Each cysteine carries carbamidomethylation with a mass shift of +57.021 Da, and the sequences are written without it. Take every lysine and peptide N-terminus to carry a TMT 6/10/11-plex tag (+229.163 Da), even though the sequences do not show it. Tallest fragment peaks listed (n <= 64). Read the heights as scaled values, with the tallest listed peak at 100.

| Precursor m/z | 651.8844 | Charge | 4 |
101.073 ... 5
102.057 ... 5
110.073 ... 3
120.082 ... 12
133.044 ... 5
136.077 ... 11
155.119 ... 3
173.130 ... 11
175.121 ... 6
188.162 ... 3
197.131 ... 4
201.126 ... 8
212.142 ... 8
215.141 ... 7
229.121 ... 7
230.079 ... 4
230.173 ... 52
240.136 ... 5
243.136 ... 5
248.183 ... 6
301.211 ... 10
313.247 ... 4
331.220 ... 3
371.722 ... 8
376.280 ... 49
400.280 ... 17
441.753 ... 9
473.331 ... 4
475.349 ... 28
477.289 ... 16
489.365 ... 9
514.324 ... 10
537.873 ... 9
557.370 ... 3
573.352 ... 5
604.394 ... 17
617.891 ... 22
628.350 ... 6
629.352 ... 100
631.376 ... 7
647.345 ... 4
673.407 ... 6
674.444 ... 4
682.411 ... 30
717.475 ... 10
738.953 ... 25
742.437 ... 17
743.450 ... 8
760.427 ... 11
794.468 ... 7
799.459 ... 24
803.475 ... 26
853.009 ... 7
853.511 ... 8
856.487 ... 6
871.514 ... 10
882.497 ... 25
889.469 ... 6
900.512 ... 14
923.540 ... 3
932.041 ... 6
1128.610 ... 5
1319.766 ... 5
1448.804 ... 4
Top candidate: AVNDLGTVEIECKLEVK [0.99]
Chemical formula: C106[13C]12H201N24[15N]3O35S
Calculated mass: 2603.4813 Da
Intensity explained: 76%
From protein: Myosin-binding protein C, slow-type (Mybpc1, A0A571BEN1)
Neutral mass: 2603.508 Da
Residues the ladder does not order: none
Identified fragments: b4 629.352, tag ion 230.173, y1 376.280, y7^2 682.411, y2 475.349, y9^2 803.475, b7-H2O 882.497, y8^2 738.953, b6 799.459, y6^2 617.891, y3 604.394, b5 742.437, b2 400.280, b7 900.512, int(TV-CO) 173.130, int(IECK) 760.427, b3 514.324, y4 717.475, b1 301.211, y5^2 537.873, int(TV) 201.126, y10^2 iso1 853.511, int(DL) 229.121, y9-H2O^2 794.468, y10^2 853.009, int(EI-CO) 215.141, y7-H2O^2 673.407, y12^2 932.041, int(EI) 243.136, immonium E 102.057, immonium C(cam) 133.044, int(ND) 230.079, int(ECK) 647.345, y12-NH3^2 923.540

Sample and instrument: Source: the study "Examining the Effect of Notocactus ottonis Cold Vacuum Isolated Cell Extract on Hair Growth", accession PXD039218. Conditions of this sample: organism: Mus musculus; material: skin; treatment: vehicle (propylene glycol, ethanol, water); time: 1 week; fraction: 4. Protease for the digest: trypsin. Peptides were fragmented with HCD and the spectra were recorded on Q Exactive.